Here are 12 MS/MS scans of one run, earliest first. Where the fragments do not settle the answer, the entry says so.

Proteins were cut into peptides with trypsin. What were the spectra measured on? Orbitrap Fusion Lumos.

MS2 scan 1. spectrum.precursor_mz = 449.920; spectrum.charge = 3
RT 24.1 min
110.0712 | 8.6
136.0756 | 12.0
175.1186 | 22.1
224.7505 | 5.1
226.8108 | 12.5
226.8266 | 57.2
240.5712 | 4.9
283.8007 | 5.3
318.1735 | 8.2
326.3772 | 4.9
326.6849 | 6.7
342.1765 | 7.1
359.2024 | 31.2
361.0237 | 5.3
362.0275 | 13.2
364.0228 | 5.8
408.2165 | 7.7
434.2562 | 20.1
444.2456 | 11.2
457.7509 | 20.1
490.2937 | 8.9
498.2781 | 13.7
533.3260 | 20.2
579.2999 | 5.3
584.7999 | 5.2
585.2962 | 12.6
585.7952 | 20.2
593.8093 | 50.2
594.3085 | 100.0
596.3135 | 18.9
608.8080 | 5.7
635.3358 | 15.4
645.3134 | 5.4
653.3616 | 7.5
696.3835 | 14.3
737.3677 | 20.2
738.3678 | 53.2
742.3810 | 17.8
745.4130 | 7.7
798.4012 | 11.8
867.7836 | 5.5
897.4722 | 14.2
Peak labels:
110.0712	immonium H
136.0756	immonium Y
175.1186	y1
318.1735	y5-NH3++
326.6849	y5++
342.1765	y3-NH3
359.2024	y3
408.2165	y6++
434.2562	b1
444.2456	p-NH3+++
457.7509	y7++
498.2781	y4-NH3
533.3260	b2
635.3358	y5-NH3
696.3835	b3
798.4012	y6-NH3
897.4722	y7-NH3
Matches:
- (tmtpro)-EVYHRPSR (prob. 85%)
Observed mass: 1346.738 Da

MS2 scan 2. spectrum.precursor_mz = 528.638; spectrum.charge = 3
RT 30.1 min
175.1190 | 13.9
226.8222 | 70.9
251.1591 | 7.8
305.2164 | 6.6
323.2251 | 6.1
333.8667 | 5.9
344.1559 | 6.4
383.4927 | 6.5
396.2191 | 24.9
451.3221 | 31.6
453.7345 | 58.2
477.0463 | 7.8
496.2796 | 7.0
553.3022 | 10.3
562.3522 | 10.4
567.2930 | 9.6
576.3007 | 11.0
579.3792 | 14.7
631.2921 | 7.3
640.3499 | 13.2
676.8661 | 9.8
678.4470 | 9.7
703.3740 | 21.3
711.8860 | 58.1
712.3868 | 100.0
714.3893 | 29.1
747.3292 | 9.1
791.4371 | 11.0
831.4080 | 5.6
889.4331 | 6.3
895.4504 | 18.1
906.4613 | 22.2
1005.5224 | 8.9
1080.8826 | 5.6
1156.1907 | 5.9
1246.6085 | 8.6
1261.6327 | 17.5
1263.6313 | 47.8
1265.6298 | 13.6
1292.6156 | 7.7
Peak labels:
305.2164	intact tag
396.2191	b4++
451.3221	y1
453.7345	b5++
553.3022	y7-H2O++
562.3522	y2-NH3
567.2930	b7++
579.3792	y2
678.4470	y3
791.4371	b4
889.4331	b5-NH3
906.4613	b5
1005.5224	b6
Matches:
- (tmtpro)-RSQDDVQK(tmtpro) (prob. 75%)
Observed mass: 1582.892 Da

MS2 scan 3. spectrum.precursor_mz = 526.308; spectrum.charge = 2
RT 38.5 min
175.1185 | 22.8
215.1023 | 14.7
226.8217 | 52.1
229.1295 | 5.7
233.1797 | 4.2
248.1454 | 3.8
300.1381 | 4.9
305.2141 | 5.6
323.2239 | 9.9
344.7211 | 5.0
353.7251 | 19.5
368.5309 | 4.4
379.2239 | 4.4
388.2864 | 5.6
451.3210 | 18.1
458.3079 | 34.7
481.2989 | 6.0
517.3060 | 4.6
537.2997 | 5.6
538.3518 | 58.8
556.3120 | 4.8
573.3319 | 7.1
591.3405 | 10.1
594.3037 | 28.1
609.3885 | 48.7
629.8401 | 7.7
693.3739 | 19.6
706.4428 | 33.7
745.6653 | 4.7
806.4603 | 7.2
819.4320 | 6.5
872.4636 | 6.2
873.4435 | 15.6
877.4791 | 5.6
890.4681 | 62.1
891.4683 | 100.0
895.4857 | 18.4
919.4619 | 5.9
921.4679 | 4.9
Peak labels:
175.1185	y1
229.1295	y2-NH3
305.2141	intact tag
458.3079	y4
517.3060	p-H2O++
556.3120	y5-NH3
573.3319	y5
594.3037	b3
693.3739	b4
806.4603	b5
877.4791	b6
Matches:
- (tmtpro)-SSDVLAR (prob. 85%)
Observed mass: 1050.601 Da

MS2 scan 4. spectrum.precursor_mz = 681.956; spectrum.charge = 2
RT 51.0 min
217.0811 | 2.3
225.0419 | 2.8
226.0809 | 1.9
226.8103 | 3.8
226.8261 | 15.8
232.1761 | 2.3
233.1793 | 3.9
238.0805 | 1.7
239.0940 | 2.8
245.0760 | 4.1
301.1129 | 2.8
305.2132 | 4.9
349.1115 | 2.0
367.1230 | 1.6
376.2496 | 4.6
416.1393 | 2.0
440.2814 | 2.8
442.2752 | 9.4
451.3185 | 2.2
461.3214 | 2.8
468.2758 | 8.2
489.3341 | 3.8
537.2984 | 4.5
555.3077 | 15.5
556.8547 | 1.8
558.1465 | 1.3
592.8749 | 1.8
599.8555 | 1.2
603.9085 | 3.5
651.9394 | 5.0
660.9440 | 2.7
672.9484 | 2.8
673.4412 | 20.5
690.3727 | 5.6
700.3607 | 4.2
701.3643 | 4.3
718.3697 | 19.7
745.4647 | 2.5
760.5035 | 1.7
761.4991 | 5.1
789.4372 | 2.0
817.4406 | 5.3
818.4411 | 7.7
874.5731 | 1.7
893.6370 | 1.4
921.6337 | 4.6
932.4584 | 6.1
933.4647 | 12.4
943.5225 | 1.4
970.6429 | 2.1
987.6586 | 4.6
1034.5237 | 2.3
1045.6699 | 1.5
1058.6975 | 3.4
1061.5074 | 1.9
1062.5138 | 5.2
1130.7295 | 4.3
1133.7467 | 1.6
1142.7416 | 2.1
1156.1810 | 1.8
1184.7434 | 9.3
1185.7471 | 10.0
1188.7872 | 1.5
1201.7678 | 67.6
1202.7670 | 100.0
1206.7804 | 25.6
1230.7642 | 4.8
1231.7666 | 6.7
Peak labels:
305.2132	intact tag
376.2496	b1
442.2752	y4
489.3341	b2
672.9484	p-H2O++
673.4412	p-NH3++
874.5731	y5
893.6370	a3
921.6337	b3
987.6586	y6
1188.7872	b6
Matches:
- (tmtpro)-ALK(tmtpro)PLGR (prob. 90%)
Observed mass: 1361.897 Da

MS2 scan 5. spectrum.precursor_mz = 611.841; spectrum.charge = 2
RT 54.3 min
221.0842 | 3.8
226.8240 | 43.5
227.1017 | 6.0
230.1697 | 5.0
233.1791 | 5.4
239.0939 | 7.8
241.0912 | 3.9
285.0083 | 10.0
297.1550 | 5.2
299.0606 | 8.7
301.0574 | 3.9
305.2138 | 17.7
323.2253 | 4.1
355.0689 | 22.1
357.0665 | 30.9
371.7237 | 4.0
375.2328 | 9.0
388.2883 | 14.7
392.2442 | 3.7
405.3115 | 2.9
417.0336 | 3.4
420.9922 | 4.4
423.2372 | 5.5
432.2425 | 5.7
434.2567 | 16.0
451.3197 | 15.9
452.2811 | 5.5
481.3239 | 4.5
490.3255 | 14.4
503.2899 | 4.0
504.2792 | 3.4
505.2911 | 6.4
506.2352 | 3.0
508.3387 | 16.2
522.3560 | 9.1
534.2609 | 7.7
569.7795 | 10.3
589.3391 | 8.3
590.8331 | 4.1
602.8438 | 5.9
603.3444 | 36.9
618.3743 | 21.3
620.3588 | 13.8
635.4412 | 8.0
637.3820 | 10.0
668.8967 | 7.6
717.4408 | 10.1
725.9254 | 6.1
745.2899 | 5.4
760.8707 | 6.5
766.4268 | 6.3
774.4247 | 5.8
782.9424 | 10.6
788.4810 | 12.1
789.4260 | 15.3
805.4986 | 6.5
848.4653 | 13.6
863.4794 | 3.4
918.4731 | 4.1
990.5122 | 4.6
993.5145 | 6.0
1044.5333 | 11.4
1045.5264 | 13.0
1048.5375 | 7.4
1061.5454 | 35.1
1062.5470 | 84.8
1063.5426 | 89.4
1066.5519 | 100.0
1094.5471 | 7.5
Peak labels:
305.2138	intact tag
434.2567	b1
505.2911	b2
506.2352	y4
618.3743	b3
717.4408	b4
788.4810	b5
789.4260	y7
Matches:
- (tmtpro)-EAIVAMER (prob. 55%)
Observed mass: 1221.667 Da

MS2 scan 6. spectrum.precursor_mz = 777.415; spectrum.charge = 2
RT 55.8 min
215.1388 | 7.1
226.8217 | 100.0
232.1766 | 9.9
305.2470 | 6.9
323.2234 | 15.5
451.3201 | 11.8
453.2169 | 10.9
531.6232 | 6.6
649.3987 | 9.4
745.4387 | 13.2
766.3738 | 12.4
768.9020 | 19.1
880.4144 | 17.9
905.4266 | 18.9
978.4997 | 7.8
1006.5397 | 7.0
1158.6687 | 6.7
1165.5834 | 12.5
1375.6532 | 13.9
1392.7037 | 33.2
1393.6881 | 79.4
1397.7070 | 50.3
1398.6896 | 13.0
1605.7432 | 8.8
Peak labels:
649.3987	y5
768.9020	p-NH3++
905.4266	b5
1006.5397	y8
1165.5834	b7
Matches:
- (tmtpro)-NENNEIFITR (prob. 80%)
Observed mass: 1552.815 Da

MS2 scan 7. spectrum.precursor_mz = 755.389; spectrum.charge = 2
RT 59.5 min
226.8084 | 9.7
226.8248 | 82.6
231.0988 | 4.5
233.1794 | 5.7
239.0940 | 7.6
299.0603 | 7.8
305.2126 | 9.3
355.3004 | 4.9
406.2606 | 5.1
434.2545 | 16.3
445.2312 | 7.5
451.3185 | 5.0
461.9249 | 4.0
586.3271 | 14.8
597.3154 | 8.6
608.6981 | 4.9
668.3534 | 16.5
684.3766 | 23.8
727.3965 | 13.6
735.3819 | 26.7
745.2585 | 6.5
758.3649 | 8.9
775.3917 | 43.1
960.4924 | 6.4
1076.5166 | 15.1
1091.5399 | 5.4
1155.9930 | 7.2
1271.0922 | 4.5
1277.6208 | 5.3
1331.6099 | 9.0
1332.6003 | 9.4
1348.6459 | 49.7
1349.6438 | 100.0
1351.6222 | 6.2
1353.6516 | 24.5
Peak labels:
305.2126	intact tag
406.2606	a1
434.2545	b1
735.3819	b4
758.3649	y7-NH3
775.3917	y7
960.4924	b7
1076.5166	y10
1091.5399	b8
Matches:
- (tmtpro)-ETAEPGAMLMR (prob. 80%)
Observed mass: 1508.763 Da

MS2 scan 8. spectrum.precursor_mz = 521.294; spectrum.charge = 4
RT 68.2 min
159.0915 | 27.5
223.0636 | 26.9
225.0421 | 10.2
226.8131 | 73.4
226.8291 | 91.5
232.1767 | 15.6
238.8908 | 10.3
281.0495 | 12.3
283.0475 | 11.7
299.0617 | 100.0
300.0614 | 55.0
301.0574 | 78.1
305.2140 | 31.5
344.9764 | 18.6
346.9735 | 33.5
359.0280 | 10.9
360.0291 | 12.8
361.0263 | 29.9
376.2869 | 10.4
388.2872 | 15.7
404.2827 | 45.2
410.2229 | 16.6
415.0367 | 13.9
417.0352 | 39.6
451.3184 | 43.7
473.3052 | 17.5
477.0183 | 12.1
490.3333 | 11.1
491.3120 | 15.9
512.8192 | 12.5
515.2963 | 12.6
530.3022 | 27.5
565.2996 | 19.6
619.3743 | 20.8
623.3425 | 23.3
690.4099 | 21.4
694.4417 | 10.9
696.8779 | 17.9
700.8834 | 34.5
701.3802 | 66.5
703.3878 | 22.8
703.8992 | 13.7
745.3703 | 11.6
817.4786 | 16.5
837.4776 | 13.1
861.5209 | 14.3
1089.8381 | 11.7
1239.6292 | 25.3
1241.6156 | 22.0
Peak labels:
159.0915	immonium W
305.2140	intact tag
376.2869	a1
404.2827	b1
451.3184	y1
473.3052	b2-H2O
491.3120	b2
530.3022	y5++
619.3743	b3
623.3425	y6++
690.4099	b4
696.8779	y7++
837.4776	b5
Matches:
- (tmtpro)-VSQAFWHEWRK(tmtpro) (prob. 95%)
Observed mass: 2081.147 Da

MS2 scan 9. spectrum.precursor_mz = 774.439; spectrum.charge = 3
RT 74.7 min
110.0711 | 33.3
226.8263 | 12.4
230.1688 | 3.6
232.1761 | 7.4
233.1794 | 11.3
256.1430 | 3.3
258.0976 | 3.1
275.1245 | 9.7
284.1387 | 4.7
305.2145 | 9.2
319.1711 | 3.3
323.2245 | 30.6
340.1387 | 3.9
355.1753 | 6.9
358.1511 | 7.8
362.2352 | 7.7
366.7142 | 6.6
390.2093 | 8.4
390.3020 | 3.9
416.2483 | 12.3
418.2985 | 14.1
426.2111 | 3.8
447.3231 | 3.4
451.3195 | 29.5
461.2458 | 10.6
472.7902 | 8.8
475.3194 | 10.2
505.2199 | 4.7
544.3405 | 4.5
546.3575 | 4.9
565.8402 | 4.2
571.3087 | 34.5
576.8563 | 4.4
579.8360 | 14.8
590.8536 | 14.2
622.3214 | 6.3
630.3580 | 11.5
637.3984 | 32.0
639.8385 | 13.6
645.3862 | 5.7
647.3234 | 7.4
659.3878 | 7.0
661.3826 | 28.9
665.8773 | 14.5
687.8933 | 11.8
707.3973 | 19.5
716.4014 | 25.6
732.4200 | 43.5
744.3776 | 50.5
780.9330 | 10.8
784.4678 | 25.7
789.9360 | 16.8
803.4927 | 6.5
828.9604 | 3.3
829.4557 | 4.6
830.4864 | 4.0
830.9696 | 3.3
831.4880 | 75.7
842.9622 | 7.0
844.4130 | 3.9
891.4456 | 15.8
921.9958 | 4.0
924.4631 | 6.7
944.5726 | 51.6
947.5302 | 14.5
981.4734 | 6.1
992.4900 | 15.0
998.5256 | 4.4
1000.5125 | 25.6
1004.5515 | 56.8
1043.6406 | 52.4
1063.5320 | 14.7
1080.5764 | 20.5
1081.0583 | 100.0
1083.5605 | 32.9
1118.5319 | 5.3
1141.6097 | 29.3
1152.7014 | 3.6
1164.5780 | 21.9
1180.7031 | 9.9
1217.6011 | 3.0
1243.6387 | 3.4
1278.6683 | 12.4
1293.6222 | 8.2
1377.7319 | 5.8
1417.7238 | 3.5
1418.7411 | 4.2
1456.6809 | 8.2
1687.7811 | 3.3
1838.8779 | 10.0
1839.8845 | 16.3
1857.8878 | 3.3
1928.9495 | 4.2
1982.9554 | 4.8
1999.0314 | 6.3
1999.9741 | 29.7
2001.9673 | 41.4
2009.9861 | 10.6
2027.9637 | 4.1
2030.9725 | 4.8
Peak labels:
110.0711	immonium H
275.1245	internal HH
305.2145	intact tag
358.1511	internal HGY
390.3020	a1
418.2985	b1
447.3231	a2
451.3195	y1
475.3194	b2
505.2199	internal HGYF
546.3575	b3
571.3087	y6++
590.8536	b9++
637.3984	y2
639.8385	y7++
659.3878	b10++
661.3826	b4
687.8933	b11++
732.4200	b5
784.4678	y3
803.4927	a6
830.9696	y11++
831.4880	b6
842.9622	b13++
944.5726	b7
947.5302	y4
1004.5515	y5
1043.6406	b8
1141.6097	y6
1152.7014	a9
1180.7031	b9
1278.6683	y7
1377.7319	y8
Matches:
- (tmtpro)-LGADAVIVHHGYFWK(tmtpro) (prob. 99%)
Observed mass: 2320.295 Da

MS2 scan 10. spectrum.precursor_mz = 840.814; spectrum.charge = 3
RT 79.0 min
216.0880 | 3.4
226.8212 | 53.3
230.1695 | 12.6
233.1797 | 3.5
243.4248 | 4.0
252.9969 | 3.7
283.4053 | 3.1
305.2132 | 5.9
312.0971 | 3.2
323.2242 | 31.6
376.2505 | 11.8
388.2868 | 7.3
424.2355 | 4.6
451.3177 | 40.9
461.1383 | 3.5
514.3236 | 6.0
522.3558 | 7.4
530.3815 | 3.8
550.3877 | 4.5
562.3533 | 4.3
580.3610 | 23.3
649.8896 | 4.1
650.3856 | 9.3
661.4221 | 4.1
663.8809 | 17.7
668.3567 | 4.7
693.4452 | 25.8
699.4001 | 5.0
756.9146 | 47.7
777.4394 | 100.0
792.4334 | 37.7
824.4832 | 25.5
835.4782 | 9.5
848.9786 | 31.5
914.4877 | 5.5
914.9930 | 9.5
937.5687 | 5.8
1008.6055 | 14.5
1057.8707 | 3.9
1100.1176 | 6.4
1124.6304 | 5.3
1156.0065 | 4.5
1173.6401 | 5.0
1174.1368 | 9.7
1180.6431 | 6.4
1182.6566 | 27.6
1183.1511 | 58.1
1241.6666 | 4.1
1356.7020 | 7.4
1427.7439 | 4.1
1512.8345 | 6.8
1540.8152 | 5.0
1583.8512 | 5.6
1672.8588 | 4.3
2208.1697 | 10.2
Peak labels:
305.2132	intact tag
376.2505	b1
756.9146	y10++
792.4334	y11++
824.4832	b5
848.9786	y12++
937.5687	b6
1008.6055	b7
1512.8345	y10
1583.8512	y11
Matches:
- (tmtpro)-ATYALLAK(tmtpro)QYGVTWNGR (prob. 40%)
Observed mass: 2519.420 Da

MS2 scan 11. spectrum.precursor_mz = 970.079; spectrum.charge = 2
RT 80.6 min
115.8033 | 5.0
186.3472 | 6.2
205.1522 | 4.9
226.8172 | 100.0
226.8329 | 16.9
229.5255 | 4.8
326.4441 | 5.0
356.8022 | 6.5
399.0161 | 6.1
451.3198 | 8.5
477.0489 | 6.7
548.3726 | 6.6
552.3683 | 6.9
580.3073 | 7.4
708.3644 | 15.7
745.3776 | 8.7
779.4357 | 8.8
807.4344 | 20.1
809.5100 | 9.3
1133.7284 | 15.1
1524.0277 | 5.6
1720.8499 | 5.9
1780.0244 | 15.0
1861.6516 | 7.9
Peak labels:
451.3198	y1
552.3683	y2
580.3073	b3
708.3644	b5
779.4357	a6
807.4344	b6
809.5100	y5
Matches:
- (tmtpro)-GMSAGVPILGTVTK(tmtpro) (prob. 90%)
Observed mass: 1938.143 Da

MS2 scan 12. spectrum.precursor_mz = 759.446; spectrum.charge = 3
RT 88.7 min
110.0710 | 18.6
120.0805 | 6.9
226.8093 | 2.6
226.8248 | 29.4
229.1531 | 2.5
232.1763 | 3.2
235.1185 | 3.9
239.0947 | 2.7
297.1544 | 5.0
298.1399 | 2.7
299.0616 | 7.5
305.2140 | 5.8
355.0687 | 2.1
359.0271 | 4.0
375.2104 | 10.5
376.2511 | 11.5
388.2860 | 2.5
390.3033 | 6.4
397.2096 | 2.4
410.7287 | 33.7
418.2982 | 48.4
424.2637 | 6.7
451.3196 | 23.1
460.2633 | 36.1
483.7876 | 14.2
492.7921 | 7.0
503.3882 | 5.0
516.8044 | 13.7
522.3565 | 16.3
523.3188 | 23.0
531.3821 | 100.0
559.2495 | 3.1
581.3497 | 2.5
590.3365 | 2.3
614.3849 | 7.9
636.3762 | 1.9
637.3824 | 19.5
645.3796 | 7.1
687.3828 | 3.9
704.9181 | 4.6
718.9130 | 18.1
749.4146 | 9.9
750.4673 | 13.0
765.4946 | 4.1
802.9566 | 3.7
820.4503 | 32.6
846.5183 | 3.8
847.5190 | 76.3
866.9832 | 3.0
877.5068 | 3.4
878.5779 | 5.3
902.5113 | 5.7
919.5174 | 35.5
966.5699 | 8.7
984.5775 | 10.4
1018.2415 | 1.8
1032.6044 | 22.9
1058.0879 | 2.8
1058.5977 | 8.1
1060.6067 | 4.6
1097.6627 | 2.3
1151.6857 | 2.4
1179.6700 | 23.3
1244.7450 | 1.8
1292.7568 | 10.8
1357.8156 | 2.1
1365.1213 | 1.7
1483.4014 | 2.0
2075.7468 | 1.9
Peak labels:
110.0710	immonium H
120.0805	immonium F
235.1185	internal HP
298.1399	internal PEA
305.2140	intact tag
376.2511	b1
397.2096	internal PEAV
424.2637	y5++
451.3196	y1
483.7876	y6-H2O++
492.7921	y6++
522.3565	y2
523.3188	b2
637.3824	y3
749.4146	b4
750.4673	y4
820.4503	b5
847.5190	y5
877.5068	y13++
919.5174	b6
966.5699	y6-H2O
984.5775	y6
1032.6044	b7
1097.6627	y7
1179.6700	b8
1292.7568	b9
1357.8156	y9
Matches:
- (tmtpro)-AFPEAVLFIHPLDAK(tmtpro) (prob. 99%)
Observed mass: 2275.316 Da